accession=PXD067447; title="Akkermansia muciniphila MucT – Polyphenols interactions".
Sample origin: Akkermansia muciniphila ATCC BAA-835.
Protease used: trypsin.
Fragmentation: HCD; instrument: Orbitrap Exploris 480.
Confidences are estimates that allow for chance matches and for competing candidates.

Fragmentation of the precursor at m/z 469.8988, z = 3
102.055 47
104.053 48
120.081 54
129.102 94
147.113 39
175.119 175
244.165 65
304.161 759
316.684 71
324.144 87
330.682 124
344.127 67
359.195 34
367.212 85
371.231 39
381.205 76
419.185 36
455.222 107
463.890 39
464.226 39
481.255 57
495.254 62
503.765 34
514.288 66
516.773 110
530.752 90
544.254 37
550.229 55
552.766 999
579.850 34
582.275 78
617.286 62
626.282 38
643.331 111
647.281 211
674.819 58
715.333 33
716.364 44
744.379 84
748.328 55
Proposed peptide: RRAFETPMDER, probability 99%
Modifications: none | Molecular formula: C58H94N20O19S | Calculated monoisotopic mass: 1406.6725 Da | Mass error: +1.5 ppm | Explained intensity: 75% | Backbone bonds with an ion: 6 of 10 | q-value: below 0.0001 | Species: Akkermansia muciniphila
Fragment assignments: 175.119 y1 +R, 304.161 y2 +E, 419.185 y3 +D, 550.229 y4 +M, 647.281 y5 +P, 324.144 y5(2+), 748.328 y6 +T, 330.682 b5(2+), 381.205 b6(2+) +T, 495.254 b8(2+) +PM, 552.766 b9(2+) +D, 617.286 b10(2+) +E, 514.288 b4-NH3, 643.331 b5-NH3, 744.379 b6-NH3, 544.254 b9-NH3(2+), 463.890 prec-H2O(3+), 464.226 prec-NH3(3+), 344.127 int PMD, 102.055 imm(E), 104.053 imm(M), 120.081 imm(F)